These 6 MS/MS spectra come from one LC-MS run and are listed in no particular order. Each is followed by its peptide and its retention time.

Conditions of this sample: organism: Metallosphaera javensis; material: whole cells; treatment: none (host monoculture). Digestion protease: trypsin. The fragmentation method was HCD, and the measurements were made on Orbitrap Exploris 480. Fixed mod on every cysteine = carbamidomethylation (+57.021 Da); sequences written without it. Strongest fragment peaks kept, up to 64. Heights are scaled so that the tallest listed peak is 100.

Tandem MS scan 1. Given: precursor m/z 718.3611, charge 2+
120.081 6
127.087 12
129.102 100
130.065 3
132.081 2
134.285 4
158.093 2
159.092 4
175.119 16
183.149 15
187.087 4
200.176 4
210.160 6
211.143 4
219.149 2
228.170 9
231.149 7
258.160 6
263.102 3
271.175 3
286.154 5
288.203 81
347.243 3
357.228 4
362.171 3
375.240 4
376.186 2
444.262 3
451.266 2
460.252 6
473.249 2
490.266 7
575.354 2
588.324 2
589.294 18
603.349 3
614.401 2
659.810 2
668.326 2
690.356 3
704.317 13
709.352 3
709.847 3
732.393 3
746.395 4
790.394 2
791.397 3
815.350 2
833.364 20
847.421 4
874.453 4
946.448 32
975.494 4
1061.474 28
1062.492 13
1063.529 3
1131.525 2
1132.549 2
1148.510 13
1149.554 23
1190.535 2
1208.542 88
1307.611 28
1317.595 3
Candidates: {"KVFDLEDEGDIR": 0.90}
Peak annotations:
imm F: 120.08
y1-NH3: 158.09
y1: 175.12
a2: 200.18
b2-H2O: 210.16
b2-NH3: 211.14
b2: 228.17
int. FD: 263.10
y2-NH3: 271.18
y2: 288.20
a3: 347.24
b3-H2O: 357.23
int. VFD: 362.17
b3: 375.24
int. FDL: 376.19
y4: 460.25
b4: 490.27
a5: 575.35
y5: 589.29
b5: 603.35
y6: 704.32
precursor-H2O++: 709.35
precursor-NH3++: 709.85
b6: 732.39
y7-H2O: 815.35
y7: 833.36
b7: 847.42
y8: 946.45
y9: 1061.47
b10: 1148.51
y10-H2O: 1190.54
y10: 1208.54
y11: 1307.61
Recorded at 39.8 min

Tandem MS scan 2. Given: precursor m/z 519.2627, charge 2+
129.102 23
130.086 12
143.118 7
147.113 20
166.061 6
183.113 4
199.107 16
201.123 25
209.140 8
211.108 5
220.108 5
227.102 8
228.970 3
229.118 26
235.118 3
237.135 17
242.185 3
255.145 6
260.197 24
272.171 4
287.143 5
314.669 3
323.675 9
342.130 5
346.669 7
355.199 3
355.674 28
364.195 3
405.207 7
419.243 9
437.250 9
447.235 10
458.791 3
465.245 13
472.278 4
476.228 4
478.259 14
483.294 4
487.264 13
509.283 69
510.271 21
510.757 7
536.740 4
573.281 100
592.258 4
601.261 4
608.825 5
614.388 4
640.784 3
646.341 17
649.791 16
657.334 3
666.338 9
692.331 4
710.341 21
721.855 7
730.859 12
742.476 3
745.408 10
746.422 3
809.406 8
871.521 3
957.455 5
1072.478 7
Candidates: {"EVVHPGM[Oxidation]PR": 0.99}
Peak annotations:
a2: 201.12
b2-H2O: 211.11
b2: 229.12
y2-NH3: 255.15
y2: 272.17
y5++: 287.14
y6-CH4SO++: 323.68
y6++: 355.67
y7++: 405.21
a4: 437.25
b4-H2O: 447.24
b4: 465.25
y4: 476.23
precursor-CH4SO++: 487.26
y5-CH4SO: 509.28
y5: 573.28
y6-CH4SO: 646.34
y6: 710.34
y7-CH4SO: 745.41
y7: 809.41
Recorded at 17.0 min

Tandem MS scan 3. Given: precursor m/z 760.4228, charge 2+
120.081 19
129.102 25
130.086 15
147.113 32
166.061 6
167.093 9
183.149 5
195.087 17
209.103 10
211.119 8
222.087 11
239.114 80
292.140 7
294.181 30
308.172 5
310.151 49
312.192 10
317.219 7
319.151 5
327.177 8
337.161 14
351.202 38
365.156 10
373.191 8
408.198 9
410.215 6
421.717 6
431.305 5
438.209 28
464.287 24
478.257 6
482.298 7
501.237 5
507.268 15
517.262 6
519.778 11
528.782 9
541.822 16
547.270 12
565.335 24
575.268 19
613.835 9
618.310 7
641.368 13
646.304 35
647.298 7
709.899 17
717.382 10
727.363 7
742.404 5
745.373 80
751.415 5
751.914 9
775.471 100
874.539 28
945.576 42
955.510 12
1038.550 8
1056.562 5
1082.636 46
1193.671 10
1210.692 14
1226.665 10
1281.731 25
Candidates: {"THAQHAVPITLGFK": 0.99}
Peak annotations:
imm F: 120.08
y1-H2O: 129.10
y1-NH3: 130.09
y1: 147.11
int. HA: 209.10
a2: 211.12
b2: 239.11
b3-H2O: 292.14
y2: 294.18
int. HAV: 308.17
b3: 310.15
int. PIT: 312.19
int. HAQ: 337.16
y3: 351.20
b7++: 373.19
int. AQHA: 408.20
a4: 410.22
b8++: 421.72
b4: 438.21
y4: 464.29
b9++: 478.26
int. PITLG: 482.30
b10-H2O++: 519.78
b10++: 528.78
y10++: 541.82
a5: 547.27
y5: 565.34
b5: 575.27
b12++: 613.84
a6: 618.31
y12++: 641.37
b6: 646.30
y13++: 709.90
a7: 717.38
b7-H2O: 727.36
b7: 745.37
precursor-H2O++: 751.42
precursor-NH3++: 751.91
y7: 775.47
y8: 874.54
y9: 945.58
b9: 955.51
b10-H2O: 1038.55
b10: 1056.56
y10: 1082.64
y11-NH3: 1193.67
y11: 1210.69
b12: 1226.67
y12: 1281.73
Recorded at 31.8 min

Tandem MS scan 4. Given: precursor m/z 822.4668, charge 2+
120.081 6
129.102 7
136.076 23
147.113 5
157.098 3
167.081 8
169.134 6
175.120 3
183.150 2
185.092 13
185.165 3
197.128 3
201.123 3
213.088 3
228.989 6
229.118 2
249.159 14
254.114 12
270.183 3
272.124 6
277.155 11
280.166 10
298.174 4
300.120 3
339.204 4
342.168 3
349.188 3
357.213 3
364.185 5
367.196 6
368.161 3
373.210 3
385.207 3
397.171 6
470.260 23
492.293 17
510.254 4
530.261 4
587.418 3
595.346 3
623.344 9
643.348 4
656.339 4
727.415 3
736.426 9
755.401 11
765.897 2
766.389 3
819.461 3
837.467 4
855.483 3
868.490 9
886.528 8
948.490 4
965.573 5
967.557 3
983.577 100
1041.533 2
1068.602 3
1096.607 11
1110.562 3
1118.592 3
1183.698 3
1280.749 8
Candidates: {"LYSPSIPPSDLLLTK": 0.99}
Peak annotations:
y1-H2O: 129.10
imm Y: 136.08
y1: 147.11
int. SP-CO: 157.10
int. SP-H2O: 167.08
int. SP: 185.09
int. SI: 201.12
int. DL: 229.12
a2: 249.16
int. SPS-H2O: 254.11
int. SPS: 272.12
b2: 277.16
int. PSI-H2O: 280.17
int. PSI: 298.17
int. PSD: 300.12
b3: 364.19
int. SPSI: 385.21
int. PPSD: 397.17
y9++: 492.29
int. PPSDL: 510.25
b5-H2O: 530.26
y5: 587.42
int. PPSDLL: 623.34
b6-H2O: 643.35
y8: 886.53
y9-H2O: 965.57
y9: 983.58
y11: 1183.70
y12: 1280.75
Further peaks fit a co-eluting peptide: REEIAGVIVEPVMGNMGVIPPEK (3+, m/z 822.10): y3 373.21, y4 470.26, b6 656.34, b7 755.40, b8 868.49, b9 967.56, b10 1096.61
Recorded at 65.1 min

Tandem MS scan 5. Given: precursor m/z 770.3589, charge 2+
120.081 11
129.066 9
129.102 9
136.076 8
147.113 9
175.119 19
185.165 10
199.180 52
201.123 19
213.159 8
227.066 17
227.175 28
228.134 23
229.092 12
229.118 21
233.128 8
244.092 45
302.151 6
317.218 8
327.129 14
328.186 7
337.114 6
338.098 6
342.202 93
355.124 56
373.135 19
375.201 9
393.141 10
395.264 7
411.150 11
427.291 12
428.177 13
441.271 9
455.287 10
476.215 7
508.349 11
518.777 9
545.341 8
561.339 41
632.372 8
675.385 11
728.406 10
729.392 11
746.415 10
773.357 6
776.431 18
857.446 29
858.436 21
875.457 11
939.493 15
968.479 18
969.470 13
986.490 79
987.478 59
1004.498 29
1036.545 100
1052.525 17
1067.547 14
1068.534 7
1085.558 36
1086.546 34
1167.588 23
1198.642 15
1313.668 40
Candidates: {"EDQMPYTNPFGLK": 0.99}
Peak annotations:
imm F: 120.08
y1-H2O: 129.10
imm Y: 136.08
y1: 147.11
b2-H2O: 227.07
int. PFG: 302.15
y3: 317.22
b3-H2O: 355.12
b3: 373.14
int. PYTN: 476.22
y9++: 518.78
y5: 561.34
y6: 675.39
y7: 776.43
y8: 939.49
y9: 1036.55
y10: 1167.59
Recorded at 60.3 min

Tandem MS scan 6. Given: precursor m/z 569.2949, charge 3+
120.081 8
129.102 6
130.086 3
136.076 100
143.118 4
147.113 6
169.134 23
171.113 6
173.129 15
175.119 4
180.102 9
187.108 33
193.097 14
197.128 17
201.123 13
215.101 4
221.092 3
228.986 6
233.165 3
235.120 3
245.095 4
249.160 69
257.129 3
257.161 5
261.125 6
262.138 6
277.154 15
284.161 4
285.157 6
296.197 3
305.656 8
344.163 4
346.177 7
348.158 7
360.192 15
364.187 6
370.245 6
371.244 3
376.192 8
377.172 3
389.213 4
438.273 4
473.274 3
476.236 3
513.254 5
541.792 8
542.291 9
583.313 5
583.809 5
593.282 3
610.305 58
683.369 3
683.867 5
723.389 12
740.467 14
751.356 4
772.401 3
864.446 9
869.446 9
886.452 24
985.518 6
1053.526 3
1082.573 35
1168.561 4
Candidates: {"YISLM[Oxidation]PVYLPHSGGR": 0.99}
Peak annotations:
imm Y: 136.08
int. PV-CO: 169.13
int. IS-CO: 173.13
y1: 175.12
int. PV: 197.13
int. IS: 201.12
int. PH: 235.12
int. M[Oxidation]P: 245.10
a2: 249.16
y5++: 257.13
int. LM[Oxidation]: 261.13
b2: 277.15
y6++: 305.66
int. M[Oxidation]PV: 344.16
b3-H2O: 346.18
int. SLM[Oxidation]: 348.16
int. PVY: 360.19
b3: 364.19
y4: 376.19
int. PVYL: 473.27
y5: 513.25
y10++: 541.79
y10++ 13C: 542.29
y6-NH3: 593.28
y6: 610.31
y7: 723.39
y8: 886.45
y9: 985.52
y10: 1082.57
Recorded at 55.4 min